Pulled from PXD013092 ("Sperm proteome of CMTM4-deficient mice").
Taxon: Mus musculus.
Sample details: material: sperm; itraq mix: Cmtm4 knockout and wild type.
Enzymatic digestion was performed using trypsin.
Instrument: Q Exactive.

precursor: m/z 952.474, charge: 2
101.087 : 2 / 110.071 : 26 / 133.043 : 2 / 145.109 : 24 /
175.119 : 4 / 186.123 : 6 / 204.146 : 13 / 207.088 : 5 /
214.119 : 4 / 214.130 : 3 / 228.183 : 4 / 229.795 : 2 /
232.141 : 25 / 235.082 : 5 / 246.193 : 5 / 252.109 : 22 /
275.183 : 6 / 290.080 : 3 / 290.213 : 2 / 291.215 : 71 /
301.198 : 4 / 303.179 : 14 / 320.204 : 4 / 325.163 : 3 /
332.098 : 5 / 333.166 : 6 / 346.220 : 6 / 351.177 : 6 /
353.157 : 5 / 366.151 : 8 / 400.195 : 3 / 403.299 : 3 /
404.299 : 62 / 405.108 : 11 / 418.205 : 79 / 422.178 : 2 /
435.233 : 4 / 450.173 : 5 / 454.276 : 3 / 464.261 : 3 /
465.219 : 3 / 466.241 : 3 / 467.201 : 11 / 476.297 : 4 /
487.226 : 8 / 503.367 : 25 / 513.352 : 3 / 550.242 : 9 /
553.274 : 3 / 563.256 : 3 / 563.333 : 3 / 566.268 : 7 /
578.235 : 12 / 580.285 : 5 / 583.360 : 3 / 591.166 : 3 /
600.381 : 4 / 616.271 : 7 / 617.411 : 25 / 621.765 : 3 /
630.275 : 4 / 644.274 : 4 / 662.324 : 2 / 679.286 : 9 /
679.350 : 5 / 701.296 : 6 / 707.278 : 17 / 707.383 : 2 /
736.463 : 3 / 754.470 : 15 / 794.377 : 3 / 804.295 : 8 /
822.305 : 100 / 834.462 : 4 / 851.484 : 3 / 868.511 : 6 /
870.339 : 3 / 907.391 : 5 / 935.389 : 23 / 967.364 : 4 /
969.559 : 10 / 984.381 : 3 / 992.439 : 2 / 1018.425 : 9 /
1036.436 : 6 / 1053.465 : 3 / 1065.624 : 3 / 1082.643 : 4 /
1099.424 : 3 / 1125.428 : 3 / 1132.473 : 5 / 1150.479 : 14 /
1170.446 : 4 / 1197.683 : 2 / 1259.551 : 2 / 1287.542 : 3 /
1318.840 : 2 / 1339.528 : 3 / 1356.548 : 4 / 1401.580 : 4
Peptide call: (+144.10)-SADC(+57.02)EDITNHNVLK(+144.10)
ID confidence: very high
PTMs: an iTRAQ 4-plex tag on the N-terminus, carbamidomethylation on C4 and an iTRAQ 4-plex tag on K14; Formula: C73[13C]6H130N22[15N]2O28S; Theoretical neutral mass: 1902.9349 Da; Explained intensity: 80%; Backbone bonds with an ion: 13 of 13; Organism: Mus musculus; Residues the ladder does not order: none
Explained peaks: b(6) 822.305, b(3) 418.205, y(1) 291.215, y(2) 404.299, immonium H 110.071, b(1) 232.141, y(4) 617.411, y(3) 503.367, cleaved tag 145.109, b(7) 935.389, int NH 252.109, b(5) 707.278, y(5) 754.470, b(2) 303.179, b(9) 1150.479, a(1) 204.146, b(4) 578.235, int DC(+57.02)E 405.108, int TNHN 467.201, y(7) 969.559, a(5) 679.286, b(8)-H2O 1018.425, a(4) 550.242, b(6)-H2O 804.295, int NHN 366.151, b(11)++ 701.296, a(2) 275.183, b(8) 1036.436, int NV-CO 186.123, int HNV 351.177, y(6) 868.511, int TNH 353.157, b(9)-H2O 1132.473, a(7) 907.391, b(10)++ 644.274, int NV 214.119, y(8) 1082.643, y(4)-NH3 600.381, b(11) 1401.580, int C(+57.02)E 290.080, y(6)-NH3 851.484, int HNVL 464.261, int NHNV 465.219, b(10) 1287.542, b(3)-H2O 400.195, y(8)-NH3 1065.624, int ITNH 466.241, immonium C(cam) 133.043, a(10) 1259.551